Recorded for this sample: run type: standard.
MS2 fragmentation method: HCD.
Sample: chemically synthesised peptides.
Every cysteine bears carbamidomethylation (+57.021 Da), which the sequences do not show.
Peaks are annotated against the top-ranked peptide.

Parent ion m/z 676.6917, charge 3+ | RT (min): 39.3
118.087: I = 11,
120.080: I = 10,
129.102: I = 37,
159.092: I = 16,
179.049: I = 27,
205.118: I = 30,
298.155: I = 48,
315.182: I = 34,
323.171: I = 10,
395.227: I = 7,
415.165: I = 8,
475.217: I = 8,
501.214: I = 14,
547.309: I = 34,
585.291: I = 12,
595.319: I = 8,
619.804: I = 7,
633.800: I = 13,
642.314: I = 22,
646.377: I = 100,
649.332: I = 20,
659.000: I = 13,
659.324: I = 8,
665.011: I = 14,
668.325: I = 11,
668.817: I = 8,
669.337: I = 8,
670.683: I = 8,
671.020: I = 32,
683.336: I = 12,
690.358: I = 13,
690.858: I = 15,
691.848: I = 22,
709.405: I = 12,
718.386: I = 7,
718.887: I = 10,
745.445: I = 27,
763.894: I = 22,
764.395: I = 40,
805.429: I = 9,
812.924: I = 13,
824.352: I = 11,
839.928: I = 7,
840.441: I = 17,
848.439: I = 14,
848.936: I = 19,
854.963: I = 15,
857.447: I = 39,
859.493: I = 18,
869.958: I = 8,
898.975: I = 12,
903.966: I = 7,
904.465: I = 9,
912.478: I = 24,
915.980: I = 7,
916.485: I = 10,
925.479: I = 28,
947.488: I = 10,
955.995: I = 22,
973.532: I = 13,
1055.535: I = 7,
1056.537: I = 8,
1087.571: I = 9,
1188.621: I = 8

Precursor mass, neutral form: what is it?
Mass (neutral) 2027.053 Da, computed as (m/z − 1.00728) × 3.

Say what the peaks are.
| m/z | ion |
|---|---|
| 118.087 | y1 |
| 159.092 | Imm-W |
| 205.118 | y2 |
| 298.155 | b2-NH3 |
| 315.182 | b2 |
| 395.227 | internal PSPL |
| 547.309 | y5 |
| 585.291 | b10++ |
| 633.800 | b11-NH3++ |
| 642.314 | b11++ |
| 646.377 | y6 |
| 670.683 | p-H2O+++ |
| 671.020 | p-NH3+++ |
| 683.336 | b12-NH3++ |
| 691.848 | b12++ |
| 709.405 | b6 |
| 745.445 | y7 |
| 805.429 | b14++ |
| 840.441 | b7 |
| 848.439 | y16-H2O++ |
| 848.936 | y16-NH3++ |
| 854.963 | b15++ |
| 857.447 | y16++ |
| 859.493 | y8 |
| 903.966 | b16-NH3++ |
| 904.465 | b16-NH3++ M+1 |
| 912.478 | b16++ |
| 947.488 | b17-NH3++ |
| 955.995 | b17++ |
| 973.532 | y9 |
| 1055.535 | b9 |
| 1056.537 | b9 M+1 |
| 1087.571 | y10 |
| 1188.621 | y11 |

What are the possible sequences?
WKPSPLMTNNNVVKVDSV (very high)

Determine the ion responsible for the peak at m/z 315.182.
m/z 315.182 = b2; the first 2 residues (WK), charge 1+.